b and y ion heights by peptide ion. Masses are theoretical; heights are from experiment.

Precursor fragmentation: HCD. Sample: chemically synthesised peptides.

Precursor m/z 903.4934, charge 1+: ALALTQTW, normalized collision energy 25
185.13 ; intensité 20.00 = b2
205.10 ; intensité 20.00 = y1
256.17 ; intensité 100.00 = b3
306.14 ; intensité 54.00 = y2
369.25 ; intensité 58.98 = b4
434.20 ; intensité 52.98 = y3
470.30 ; intensité 83.01 = b5
535.25 ; intensité 52.98 = y4
598.36 ; intensité 66.02 = b6
648.34 ; intensité 23.00 = y5
699.40 ; intensité 100.00 = b7
719.37 ; intensité 17.00 = y6
832.46 ; intensité 1.00 = y7

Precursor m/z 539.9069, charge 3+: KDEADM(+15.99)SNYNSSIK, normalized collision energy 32
147.11 ; intensité 34.01 = y1
244.13 ; intensité 11.00 = b2
260.20 ; intensité 14.00 = y2
280.12 ; intensité 4.00 = b5 2+
347.23 ; intensité 15.00 = y3
353.64 ; intensité 27.00 = b6 2+
356.19 ; intensité 3.00 = y6 2+
373.17 ; intensité 10.00 = b3
397.16 ; intensité 2.00 = b7 2+
434.26 ; intensité 37.99 = y4
444.21 ; intensité 17.00 = b4
454.18 ; intensité 1.00 = b8 2+
535.71 ; intensité 6.00 = b9 2+
548.30 ; intensité 62.99 = y5
559.24 ; intensité 100.00 = b5
592.73 ; intensité 1.00 = b10 2+
706.27 ; intensité 24.00 = b6
711.37 ; intensité 77.98 = y6
793.30 ; intensité 7.00 = b7
825.41 ; intensité 26.00 = y7
907.35 ; intensité 14.00 = b8
912.44 ; intensité 25.00 = y8
1070.41 ; intensité 3.00 = b9

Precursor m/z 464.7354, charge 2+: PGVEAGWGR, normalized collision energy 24
155.08 ; intensité 56.98 = b2
175.12 ; intensité 3.00 = y1
232.14 ; intensité 7.00 = y2
254.15 ; intensité 46.00 = b3
383.19 ; intensité 35.01 = b4
387.70 ; intensité 4.00 = y7 2+
418.22 ; intensité 8.00 = y3
454.23 ; intensité 16.00 = b5
475.24 ; intensité 52.98 = y4
546.28 ; intensité 75.98 = y5
675.32 ; intensité 93.02 = y6
697.33 ; intensité 2.00 = b7
774.39 ; intensité 42.99 = y7
831.41 ; intensité 100.00 = y8

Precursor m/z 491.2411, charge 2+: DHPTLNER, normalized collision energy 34
175.12 ; intensité 8.00 = y1
226.10 ; intensité 1.00 = b4 2+
253.09 ; intensité 73.00 = b2
365.20 ; intensité 8.00 = y6 2+
418.20 ; intensité 2.00 = y3
433.73 ; intensité 2.00 = y7 2+
531.29 ; intensité 4.00 = y4
632.34 ; intensité 10.00 = y5
729.39 ; intensité 100.00 = y6

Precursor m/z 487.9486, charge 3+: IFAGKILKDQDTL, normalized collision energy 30
132.10 ; intensité 100.00 = y1
261.16 ; intensité 77.98 = b2
332.20 ; intensité 10.00 = b3
348.18 ; intensité 3.00 = y3
372.24 ; intensité 3.00 = b7 2+
389.22 ; intensité 3.00 = b4
476.24 ; intensité 6.00 = y4
493.81 ; intensité 2.00 = b9 2+
517.31 ; intensité 25.00 = b5
537.31 ; intensité 11.00 = y9 2+
557.83 ; intensité 7.00 = b10 2+
565.82 ; intensité 22.00 = y10 2+
591.26 ; intensité 3.00 = y5
601.34 ; intensité 85.01 = y11 2+
615.35 ; intensité 20.00 = b11 2+
630.40 ; intensité 26.00 = b6
665.87 ; intensité 21.00 = b12 2+
674.88 ; intensité 68.99 = y12 2+
719.36 ; intensité 29.00 = y6
743.48 ; intensité 9.00 = b7
832.44 ; intensité 38.99 = y7
945.53 ; intensité 26.00 = y8
1130.64 ; intensité 5.00 = y10

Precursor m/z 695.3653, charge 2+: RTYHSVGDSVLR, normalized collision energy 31
175.12 ; intensité 50.00 = y1
258.16 ; intensité 7.00 = b2
288.20 ; intensité 5.00 = y2
421.22 ; intensité 4.00 = b3
458.72 ; intensité 6.00 = b8 2+
474.30 ; intensité 100.00 = y4
485.26 ; intensité 8.00 = y9 2+
502.23 ; intensité 15.00 = b9 2+
551.77 ; intensité 8.00 = b10 2+
558.28 ; intensité 7.00 = b4
566.79 ; intensité 4.00 = y10 2+
608.31 ; intensité 9.00 = b11 2+
646.35 ; intensité 7.00 = y6
744.38 ; intensité 4.00 = b6
745.42 ; intensité 6.00 = y7
832.45 ; intensité 13.00 = y8
916.43 ; intensité 81.98 = b8
969.51 ; intensité 10.00 = y9
1102.53 ; intensité 9.00 = b10
1132.57 ; intensité 18.01 = y10
1215.61 ; intensité 24.00 = b11
1233.62 ; intensité 11.00 = y11

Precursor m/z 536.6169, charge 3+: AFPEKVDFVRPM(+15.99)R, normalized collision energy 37
175.12 ; intensité 46.66 = y1
219.11 ; intensité 26.66 = b2
411.23 ; intensité 43.33 = y6 2+
419.21 ; intensité 6.67 = y3
468.74 ; intensité 20.00 = y7 2+
518.27 ; intensité 50.00 = y8 2+
573.30 ; intensité 3.33 = b5
582.32 ; intensité 100.00 = y9 2+
646.84 ; intensité 86.67 = y10 2+
695.37 ; intensité 96.68 = y11 2+
821.45 ; intensité 3.33 = y6

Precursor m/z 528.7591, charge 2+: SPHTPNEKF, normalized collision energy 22
166.09 ; intensité 1.00 = y1
185.09 ; intensité 2.00 = b2
294.18 ; intensité 2.00 = y2
322.15 ; intensité 2.00 = b3
423.20 ; intensité 2.00 = b4
436.72 ; intensité 100.00 = y7 2+
446.22 ; intensité 8.00 = b8 2+
485.24 ; intensité 2.00 = y8 2+
520.25 ; intensité 13.00 = b5
634.32 ; intensité 5.00 = y5
735.37 ; intensité 4.00 = y6
763.34 ; intensité 4.00 = b7
872.43 ; intensité 3.00 = y7

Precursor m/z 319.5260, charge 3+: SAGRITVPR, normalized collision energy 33
159.08 ; intensité 12.00 = b2
175.12 ; intensité 83.01 = y1
186.60 ; intensité 2.00 = b4 2+
243.15 ; intensité 3.00 = b5 2+
272.17 ; intensité 72.02 = y2
371.24 ; intensité 22.00 = y3
372.20 ; intensité 10.00 = b4
399.75 ; intensité 100.00 = y7 2+
435.27 ; intensité 89.01 = y8 2+
472.29 ; intensité 66.02 = y4
585.37 ; intensité 47.00 = y5

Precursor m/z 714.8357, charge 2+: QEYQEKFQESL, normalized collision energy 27
132.10 ; intensité 37.01 = y1
219.13 ; intensité 99.02 = y2
258.11 ; intensité 100.00 = b2
348.18 ; intensité 18.01 = y3
421.17 ; intensité 52.00 = b3
476.24 ; intensité 12.00 = y4
477.22 ; intensité 12.00 = b7 2+
504.75 ; intensité 3.00 = y8 2+
541.25 ; intensité 6.00 = b8 2+
549.23 ; intensité 11.00 = b4
586.29 ; intensité 8.00 = y9 2+
605.77 ; intensité 16.00 = b9 2+
623.30 ; intensité 9.00 = y5
649.29 ; intensité 29.00 = b10 2+
678.27 ; intensité 17.00 = b5
751.40 ; intensité 41.99 = y6
806.37 ; intensité 5.00 = b6
880.44 ; intensité 50.00 = y7
953.44 ; intensité 33.01 = b7
1008.50 ; intensité 33.01 = y8
1081.49 ; intensité 18.01 = b8
1171.56 ; intensité 71.00 = y9
1210.54 ; intensité 14.00 = b9
1297.57 ; intensité 2.00 = b10
1300.61 ; intensité 8.00 = y10

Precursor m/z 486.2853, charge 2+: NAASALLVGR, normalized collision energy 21
175.12 ; intensité 2.00 = y1
186.09 ; intensité 87.99 = b2
232.14 ; intensité 18.01 = y2
257.12 ; intensité 43.99 = b3
331.21 ; intensité 23.00 = y3
344.16 ; intensité 16.00 = b4
358.23 ; intensité 1.00 = y7 2+
393.75 ; intensité 3.00 = y8 2+
415.19 ; intensité 7.00 = b5
429.26 ; intensité 3.00 = y9 2+
444.29 ; intensité 34.01 = y4
528.28 ; intensité 9.00 = b6
557.38 ; intensité 36.01 = y5
628.41 ; intensité 34.01 = y6
641.36 ; intensité 5.00 = b7
715.45 ; intensité 100.00 = y7
740.43 ; intensité 3.00 = b8
786.48 ; intensité 96.00 = y8
857.52 ; intensité 3.00 = y9

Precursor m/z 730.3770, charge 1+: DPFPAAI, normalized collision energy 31
203.14 ; intensité 9.00 = y2
213.09 ; intensité 22.00 = b2
274.18 ; intensité 7.00 = y3
360.16 ; intensité 24.00 = b3
371.23 ; intensité 100.00 = y4
457.21 ; intensité 14.00 = b4
518.30 ; intensité 11.00 = y5
528.25 ; intensité 9.00 = b5
599.28 ; intensité 14.00 = b6

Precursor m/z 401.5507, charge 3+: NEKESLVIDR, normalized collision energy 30
175.12 ; intensité 41.99 = y1
202.12 ; intensité 3.00 = y3 2+
244.09 ; intensité 4.00 = b2
251.65 ; intensité 2.00 = y4 2+
290.15 ; intensité 23.00 = y2
372.19 ; intensité 1.00 = b3
403.23 ; intensité 100.00 = y3
501.23 ; intensité 4.00 = b4
502.30 ; intensité 49.00 = y4
588.26 ; intensité 14.00 = b5
615.38 ; intensité 3.00 = y5
701.35 ; intensité 12.00 = b6
702.41 ; intensité 3.00 = y6
831.46 ; intensité 4.00 = y7